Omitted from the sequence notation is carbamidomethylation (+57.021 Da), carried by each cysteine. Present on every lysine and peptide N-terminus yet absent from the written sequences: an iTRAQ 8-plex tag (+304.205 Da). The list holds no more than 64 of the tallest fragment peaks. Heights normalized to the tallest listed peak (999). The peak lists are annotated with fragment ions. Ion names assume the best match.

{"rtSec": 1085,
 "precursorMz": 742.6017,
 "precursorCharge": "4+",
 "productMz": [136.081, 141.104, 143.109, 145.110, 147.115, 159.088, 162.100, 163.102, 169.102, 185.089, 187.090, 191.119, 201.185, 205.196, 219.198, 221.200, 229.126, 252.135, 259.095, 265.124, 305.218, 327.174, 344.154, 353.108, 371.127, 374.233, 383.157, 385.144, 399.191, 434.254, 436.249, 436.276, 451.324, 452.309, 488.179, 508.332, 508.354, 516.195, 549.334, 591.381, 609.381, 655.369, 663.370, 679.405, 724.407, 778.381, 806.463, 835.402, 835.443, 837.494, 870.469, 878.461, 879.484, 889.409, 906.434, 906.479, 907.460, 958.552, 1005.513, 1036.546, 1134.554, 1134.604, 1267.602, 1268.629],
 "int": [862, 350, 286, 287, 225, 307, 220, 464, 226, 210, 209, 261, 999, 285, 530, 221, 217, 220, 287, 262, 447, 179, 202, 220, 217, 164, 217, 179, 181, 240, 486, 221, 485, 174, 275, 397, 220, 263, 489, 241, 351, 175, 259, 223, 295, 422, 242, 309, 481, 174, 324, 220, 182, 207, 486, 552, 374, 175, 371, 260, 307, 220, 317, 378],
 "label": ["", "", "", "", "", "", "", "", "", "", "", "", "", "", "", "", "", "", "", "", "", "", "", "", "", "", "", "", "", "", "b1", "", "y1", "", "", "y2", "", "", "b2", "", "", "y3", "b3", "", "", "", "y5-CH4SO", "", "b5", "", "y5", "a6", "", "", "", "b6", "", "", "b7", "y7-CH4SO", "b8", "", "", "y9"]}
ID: MLNDGAVEYEDGTPATESQM[Oxidation]GK
Certainty: confident, 99%
Chemical formula: C110[13C]14H199N31[15N]2O46S2
Precursor mass error: -10.8 ppm
Cleavages seen: 12 of 21
From protein: Cytochrome c domain-containing protein (Ahy_A01g004046, A0A445EV57)

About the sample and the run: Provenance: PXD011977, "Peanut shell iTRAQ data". Sample: Arachis hypogaea. Conditions of this sample: run type: fraction series; material: shell; extract: high-pH reversed-phase peptide fraction; itraq channels: mixed treatment conditions. The peptides result from digestion with trypsin. These spectra were measured on TripleTOF 5600.